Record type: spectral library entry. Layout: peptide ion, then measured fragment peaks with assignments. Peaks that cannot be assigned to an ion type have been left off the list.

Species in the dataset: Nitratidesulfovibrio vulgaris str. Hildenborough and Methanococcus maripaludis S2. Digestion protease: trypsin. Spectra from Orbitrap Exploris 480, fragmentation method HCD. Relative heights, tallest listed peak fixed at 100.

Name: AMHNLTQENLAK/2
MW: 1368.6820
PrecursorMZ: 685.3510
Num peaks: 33
110.071 58 imm H
129.102 70 y1-H2O
130.087 18 y1-NH3
147.113 39 y1
175.091 9 a2
218.151 27 y2
252.110 20 internal-HN
322.134 14 b3-H2O
331.237 10 y3
340.145 38 b3
445.278 13 y4
454.189 22 b4
539.278 7 a5
567.271 22 b5
574.318 9 y5
575.798 17 y10-NH3²⁺
576.776 8 b10²⁺
584.310 100 y10²⁺
641.315 10 y11-NH3²⁺
649.832 11 y11²⁺
650.320 12 b6-H2O
668.316 27 b6
676.337 19 prec-H2O²⁺
676.828 38 prec-NH3²⁺
702.375 11 y6
796.385 7 b7
803.430 39 y7
916.513 35 y8
925.433 13 b8
1030.556 68 y9
1039.454 24 b9
1152.558 8 b10
1167.620 19 y10
Posterior probability: 99%

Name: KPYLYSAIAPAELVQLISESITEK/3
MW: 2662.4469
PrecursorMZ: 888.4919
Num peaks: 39
101.071 9 imm Q
102.055 9 imm E
129.103 37 y1-H2O
136.076 11 imm Y
147.114 14 y1
169.097 15 internal-AP
228.135 13 internal-VQ
240.134 9 internal-APA
242.151 8 internal-QL
298.141 50 internal-PAE
341.220 8 internal-LVQ
369.178 12 internal-APAE
377.204 36 y3
411.225 23 internal-PAEL
490.290 15 y4
510.294 10 internal-PAELV
565.310 13 y10-H2O²⁺
577.321 29 y5
588.326 9 b11²⁺
638.349 14 internal-PAELVQ
652.850 53 b12²⁺
706.363 29 y6
709.393 42 b13²⁺
758.926 11 b14²⁺
775.385 8 y7-H2O
793.396 96 y7
822.960 12 b15²⁺
823.443 25 b7
906.480 99 y8
936.522 34 b8
1007.561 100 b9
1019.566 57 y9
1129.609 8 y10-H2O
1130.597 22 y10-NH3
1147.624 68 y10
1175.658 10 b11
1246.689 31 y11
1304.695 49 b12
1417.783 27 b13
Posterior probability: 99%

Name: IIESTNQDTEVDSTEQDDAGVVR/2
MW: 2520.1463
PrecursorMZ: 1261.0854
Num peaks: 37
175.119 22 y1
199.181 25 a2
227.177 22 b2
243.110 5 internal-NQ
274.188 21 y2
356.219 17 b3
373.261 7 y3
425.244 6 b4-H2O
430.279 29 y4
459.189 7 internal-TNQD
501.316 38 y5
526.293 9 b5-H2O
544.300 4 b5
616.346 21 y6
640.342 5 b6-H2O
658.349 7 b6
731.372 24 y7
769.386 8 b7-NH3
786.404 12 b7
859.432 31 y8
984.468 5 b9-H2O
988.479 28 y9
1002.474 5 b9
1089.523 24 y10
1113.526 4 b10-H2O
1114.507 4 b10-NH3
1131.531 7 b10
1176.558 51 y11
1230.597 6 b11
1273.576 6 y12-H2O
1291.581 100 y12
1390.648 49 y13
1501.697 5 y14-H2O
1519.703 26 y14
1620.745 23 y15
1735.772 17 y16
1977.880 5 y18
Posterior probability: 99%

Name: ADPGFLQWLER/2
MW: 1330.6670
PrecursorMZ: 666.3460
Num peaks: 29
101.072 2 imm Q
120.081 35 imm F
127.087 4 internal-PG-CO
155.082 19 internal-PG
159.077 5 a2
175.120 10 y1
187.072 7 b2
213.088 7 internal-DP
270.110 3 internal-DPG
302.151 19 internal-PGF
304.165 7 y2
341.148 3 b4
415.236 5 internal-PGFL
417.246 7 y3
488.216 4 b5
543.297 5 internal-PGFLQ
564.306 2 y9-H2O²⁺
564.800 4 y9-NH3²⁺
573.311 100 y9²⁺
601.297 4 b6
603.328 28 y4
713.373 2 y5-H2O
714.365 5 y5-NH3
729.373 3 internal-PGFLQW
731.387 38 y5
844.472 41 y6
991.543 23 y7
1048.563 38 y8
1145.619 17 y9
Posterior probability: 99%

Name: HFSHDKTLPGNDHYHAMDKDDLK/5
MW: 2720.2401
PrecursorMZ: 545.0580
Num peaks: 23
110.072 96 imm H
129.103 100 y1-H2O
130.087 25 y1-NH3
147.113 53 y1
257.141 15 a2
260.198 81 y2
285.133 21 b2
312.630 16 b5²⁺
376.679 38 b6²⁺
427.204 22 b7²⁺
474.740 14 b8-H2O²⁺
483.746 40 b8²⁺
527.761 15 y9-H2O²⁺
528.243 15 y9-NH3²⁺
536.767 23 y9²⁺
541.454 13 prec-H2O⁵⁺
541.658 23 prec-NH3⁵⁺
585.933 45 y15³⁺
596.271 21 b15³⁺
624.257 19 b5
733.367 40 y6
864.410 13 y7
878.396 35 y15²⁺
Posterior probability: 99%